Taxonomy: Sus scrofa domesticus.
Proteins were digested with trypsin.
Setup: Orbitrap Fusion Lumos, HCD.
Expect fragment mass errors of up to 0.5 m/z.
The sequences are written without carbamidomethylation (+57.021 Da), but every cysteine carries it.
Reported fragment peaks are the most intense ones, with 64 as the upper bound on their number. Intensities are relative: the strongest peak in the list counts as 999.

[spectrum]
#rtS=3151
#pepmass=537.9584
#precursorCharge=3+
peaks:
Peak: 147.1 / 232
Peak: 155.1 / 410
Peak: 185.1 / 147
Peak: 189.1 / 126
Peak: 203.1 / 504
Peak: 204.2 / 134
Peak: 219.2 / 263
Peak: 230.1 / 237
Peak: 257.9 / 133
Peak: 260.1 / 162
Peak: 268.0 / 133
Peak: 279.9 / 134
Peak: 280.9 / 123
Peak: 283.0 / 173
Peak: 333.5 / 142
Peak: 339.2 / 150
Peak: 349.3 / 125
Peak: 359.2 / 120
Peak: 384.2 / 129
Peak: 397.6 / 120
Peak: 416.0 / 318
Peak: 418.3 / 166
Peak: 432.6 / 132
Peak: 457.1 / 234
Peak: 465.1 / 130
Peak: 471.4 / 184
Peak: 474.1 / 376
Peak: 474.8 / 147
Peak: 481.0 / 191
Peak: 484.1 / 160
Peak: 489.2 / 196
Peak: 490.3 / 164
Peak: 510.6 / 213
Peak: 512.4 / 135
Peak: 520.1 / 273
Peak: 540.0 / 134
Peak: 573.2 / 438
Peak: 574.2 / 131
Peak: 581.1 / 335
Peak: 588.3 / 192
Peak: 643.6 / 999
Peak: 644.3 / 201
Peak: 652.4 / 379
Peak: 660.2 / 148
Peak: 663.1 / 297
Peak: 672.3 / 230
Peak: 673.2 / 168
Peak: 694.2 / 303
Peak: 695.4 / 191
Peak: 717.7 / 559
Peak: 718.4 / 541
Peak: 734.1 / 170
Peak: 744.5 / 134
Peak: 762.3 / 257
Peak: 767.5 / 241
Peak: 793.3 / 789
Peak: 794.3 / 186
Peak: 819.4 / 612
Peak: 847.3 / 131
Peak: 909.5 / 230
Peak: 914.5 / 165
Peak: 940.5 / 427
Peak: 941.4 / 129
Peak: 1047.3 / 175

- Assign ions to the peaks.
  y1 (185.1); y3 (359.2); y4 (474.1); y5 (573.2); y6 (672.3); y7 (819.4); b2 (268.0); b5 (581.1); b6 (694.2); b7 (793.3); b7++ (397.6); b8 (940.5); b9++ (520.1); y4-NH3 (457.1); y5 M+1 (574.2); b7 M+1 (794.3); b8 M+1 (941.4)

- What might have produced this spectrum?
  TR(+10)PTDLVFVVDSSR(+10) (secure)

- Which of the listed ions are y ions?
  y1, y3, y4, y5, y6 and y7.

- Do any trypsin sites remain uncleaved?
  No missed cleavages.

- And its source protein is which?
  Matrilin-1 (MATN1, A0A4X1SK61), residues 37 to 50.